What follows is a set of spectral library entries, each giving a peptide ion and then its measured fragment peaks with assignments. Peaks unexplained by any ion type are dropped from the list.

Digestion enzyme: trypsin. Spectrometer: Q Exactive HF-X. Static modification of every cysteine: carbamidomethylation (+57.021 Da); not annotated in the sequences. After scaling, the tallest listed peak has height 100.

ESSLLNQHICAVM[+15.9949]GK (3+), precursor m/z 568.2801
931.448, int 28 "y8"
794.389, int 31 "y7"
681.306, int 50 "y6"
643.820, int 59 "y11^2"
611.821, int 26 "y11-CH4SO^2"
587.278, int 46 "y10^2"
466.227, int 34 "y8^2"
356.192, int 100 "internal LNQ"
351.169, int 30 "y3"
204.134, int 42 "y2"
199.071, int 27 "b2-H2O"
147.113, int 35 "y1"
129.102, int 83 "y1-H2O"
110.071, int 44 "immonium H"
102.055, int 30 "a1"
How sure: 99%

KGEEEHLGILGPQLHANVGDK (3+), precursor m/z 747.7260
1248.675, int 22 "y12"
1163.603, int 32 "b11"
1135.585, int 63 "y11"
1106.583, int 33 "b10"
1078.565, int 31 "y10"
993.501, int 32 "b9"
965.501, int 15 "a9"
880.416, int 21 "b8"
853.454, int 21 "y8"
742.052, int 25 "p-NH3^3"
740.368, int 61 "y7"
710.309, int 26 "b6"
624.837, int 24 "y12^2"
603.308, int 33 "y6"
582.305, int 18 "b11^2"
568.295, int 53 "y11^2"
539.785, int 49 "y10^2"
532.271, int 16 "y5"
497.253, int 45 "b9^2"
440.711, int 79 "b8^2"
370.688, int 14 "y7^2"
355.658, int 14 "b6^2"
319.161, int 22 "y3"
226.119, int 14 "internal PQ"
147.113, int 52 "y1"
130.086, int 34 "y1-NH3"
129.102, int 100 "y1-H2O"
110.071, int 38 "immonium H"
101.071, int 17 "immonium Q"
How sure: 99%

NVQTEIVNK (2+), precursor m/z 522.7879
831.455, int 24 "y7"
814.431, int 20 "y7-NH3"
813.444, int 9 "y7-H2O"
703.398, int 21 "y6"
602.350, int 8 "y5"
473.307, int 10 "y4"
472.239, int 6 "internal QTEI"
407.226, int 8 "y7-H2O^2"
360.223, int 18 "y3"
359.155, int 6 "internal QTE"
344.181, int 7 "internal TEI"
342.177, int 4 "b3"
261.155, int 21 "y2"
244.128, int 4 "y2-NH3"
231.097, int 4 "internal TE"
214.118, int 20 "b2"
186.123, int 100 "a2"
147.112, int 15 "y1"
130.086, int 9 "y1-NH3"
129.102, int 41 "y1-H2O"
102.055, int 5 "immonium E"
101.071, int 9 "immonium Q"
How sure: 99%